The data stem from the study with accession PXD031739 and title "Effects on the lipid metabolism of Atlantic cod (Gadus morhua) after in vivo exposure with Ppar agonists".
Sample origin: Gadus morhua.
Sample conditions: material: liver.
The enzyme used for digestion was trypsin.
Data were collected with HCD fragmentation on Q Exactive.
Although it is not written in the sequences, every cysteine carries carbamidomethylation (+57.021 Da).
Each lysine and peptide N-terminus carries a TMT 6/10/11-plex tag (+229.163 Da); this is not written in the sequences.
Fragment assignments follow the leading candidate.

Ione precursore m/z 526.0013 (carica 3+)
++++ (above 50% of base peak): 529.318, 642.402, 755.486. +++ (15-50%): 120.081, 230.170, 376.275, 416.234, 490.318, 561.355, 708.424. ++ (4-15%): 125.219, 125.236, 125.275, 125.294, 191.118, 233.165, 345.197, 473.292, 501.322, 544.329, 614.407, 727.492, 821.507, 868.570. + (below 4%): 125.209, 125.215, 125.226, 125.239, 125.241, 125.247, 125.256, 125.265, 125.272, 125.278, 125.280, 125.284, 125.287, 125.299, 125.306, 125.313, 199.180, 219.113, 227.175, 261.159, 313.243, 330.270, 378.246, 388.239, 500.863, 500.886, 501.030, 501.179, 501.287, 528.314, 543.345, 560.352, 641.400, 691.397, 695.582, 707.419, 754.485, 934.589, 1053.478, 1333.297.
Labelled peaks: y_1+ at 376.275 | y_2+ at 490.318 | y_3+ at 561.355 | y_4+ at 708.424 | y_5+ at 821.507 | y_6+ at 934.589 | b_1+ at 345.197 | b_2+ at 416.234 | b_3+ at 529.318 | b_4+ at 642.402 | b_5+ at 755.486 | b_6+ at 868.570 | y_2-NH3+ at 473.292 | y_3-H2O+ at 543.345 | y_3-NH3+ at 544.329 | y_4-NH3+ at 691.397 | a_2+ at 388.239 | a_3+ at 501.322 | a_4+ at 614.407 | a_5+ at 727.492 | internal FA-CO at 191.118 | internal LL-CO at 199.180 | internal FA at 219.113 | internal LL at 227.175 | internal IF-CO at 233.165 | internal IF at 261.159 | Imm-F at 120.081 | tag ion at 230.170
Candidate sequences: {"DALLLIFANK": 0.50, "DAIILIFANK": 0.50}
The I/L forms fit the peaks equally well.
Neutral mass: 1574.982 Da